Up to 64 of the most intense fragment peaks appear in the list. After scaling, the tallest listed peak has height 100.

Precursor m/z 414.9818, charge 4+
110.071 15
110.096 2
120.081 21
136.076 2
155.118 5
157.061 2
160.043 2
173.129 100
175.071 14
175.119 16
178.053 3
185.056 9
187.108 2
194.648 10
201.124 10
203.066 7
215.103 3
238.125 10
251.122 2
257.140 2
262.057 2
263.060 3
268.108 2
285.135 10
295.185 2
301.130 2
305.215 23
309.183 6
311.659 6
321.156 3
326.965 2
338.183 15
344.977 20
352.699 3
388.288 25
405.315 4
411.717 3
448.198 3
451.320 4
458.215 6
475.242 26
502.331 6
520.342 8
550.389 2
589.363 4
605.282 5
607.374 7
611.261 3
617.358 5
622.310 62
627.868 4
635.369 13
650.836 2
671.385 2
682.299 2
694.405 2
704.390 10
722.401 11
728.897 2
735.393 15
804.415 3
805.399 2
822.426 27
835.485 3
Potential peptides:
- TVDSK[+304.2071]SLFHYR (confidence 99%)
Formula: C69[13C]7H118N18[15N]2O21; Monoisotopic mass: 1655.8956 Da; Error: +1.5 ppm; Share of listed intensity explained: 80%; Bond coverage: 9 of 10; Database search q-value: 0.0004; Protein match: Carbamoyl-phosphate synthase [ammonia], mitochondrial (Cps1, Q8C196); Protein's organism: Mus musculus
Peak labels: {"Imm-H": 110.071, "Imm-F": 120.081, "Imm-Y": 136.076, "a2": 173.129, "internal DS-CO": 175.071, "y1": 175.119, "internal DS-H2O": 185.056, "internal VD-CO": 187.108, "b2": 201.124, "internal DS": 203.066, "internal VD": 215.103, "y3 2+": 238.125, "internal FH-CO": 257.140, "internal FH": 285.135, "internal HY": 301.130, "intact tag": 305.215, "y4 2+": 311.659, "y2-NH3": 321.156, "y2": 338.183, "y6 2+": 411.717, "internal FHY": 448.198, "y3-NH3": 458.215, "y3": 475.242, "internal SK[+304.2071]-H2O": 502.331, "internal SK[+304.2071]": 520.342, "internal SK[+304.2071]S-H2O": 589.363, "y4-NH3": 605.282, "internal SK[+304.2071]S": 607.374, "internal DSK[+304.2071]-H2O": 617.358, "y4": 622.310, "y7 2+": 627.868, "internal DSK[+304.2071]": 635.369, "y8 2+": 671.385, "internal DSK[+304.2071]S": 722.401, "y9 2+": 728.897, "y5": 735.393, "y6-H2O": 804.415, "y6-NH3": 805.399, "y6": 822.426, "b5": 835.485}

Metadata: The study's record names Acyrthosiphon pisum and Mus musculus. Recorded for this sample: material: tissue membrane protein fraction (pooled TMT mix of six tissues); tmt channels: kidney, heart, brain, liver, brown adipose tissue, white adipose tissue (2 replicates each), tissue mixture; extract: SDC-ACE enriched de-palmitoylated peptides; method: TMTpro labelling, high pH RP fractionation, Orbitrap Exploris 480, HCD; fraction: high pH fraction 05. Peptides were generated by digestion with trypsin. MS2 fragmentation method: HCD.